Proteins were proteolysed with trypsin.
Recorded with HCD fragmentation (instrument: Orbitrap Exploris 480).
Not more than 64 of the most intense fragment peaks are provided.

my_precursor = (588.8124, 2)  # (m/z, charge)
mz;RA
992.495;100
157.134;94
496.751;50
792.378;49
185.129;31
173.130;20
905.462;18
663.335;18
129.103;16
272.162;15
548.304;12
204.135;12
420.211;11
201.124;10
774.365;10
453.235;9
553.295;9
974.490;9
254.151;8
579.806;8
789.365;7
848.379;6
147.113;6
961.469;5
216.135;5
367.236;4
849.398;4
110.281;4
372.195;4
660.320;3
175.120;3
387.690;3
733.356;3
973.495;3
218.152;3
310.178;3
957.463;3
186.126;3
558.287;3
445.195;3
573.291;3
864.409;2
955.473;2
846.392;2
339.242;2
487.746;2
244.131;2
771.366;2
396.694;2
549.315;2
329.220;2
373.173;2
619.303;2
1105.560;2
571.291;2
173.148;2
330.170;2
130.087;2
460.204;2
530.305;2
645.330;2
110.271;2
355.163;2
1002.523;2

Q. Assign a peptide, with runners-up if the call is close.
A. AISIEDKSEGK
Confidence: 0.99

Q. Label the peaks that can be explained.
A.
147.113 y1
204.135 y2
420.211 y4
548.304 y5
663.335 y6
792.378 y7
396.694 y7^2+
905.462 y8
453.235 y8^2+
992.495 y9
496.751 y9^2+
553.295 y10^2+
185.129 b2
272.162 b3
973.495 b9
129.103 y1-18
130.087 y1-17
186.126 y2-18
645.330 y6-18
774.365 y7-18
387.690 y7-18^2+
974.490 y9-18
487.746 y9-18^2+
254.151 b3-18
367.236 b4-18
955.473 b9-18
157.134 a2
579.806 precursor-18^2+
173.130 int. IS-28
201.124 int. IS
244.131 int. DK
330.170 int. SIE
355.163 int. EDK-18
373.173 int. EDK
445.195 int. SIED
460.204 int. EDKS
Probable second peptide in the scan: SKIDGGPPDYK (2+, m/z 588.80): b2 216.135, y2 310.178, b3 329.220, b6 558.287, y7 733.356, y8 848.379, y9 961.469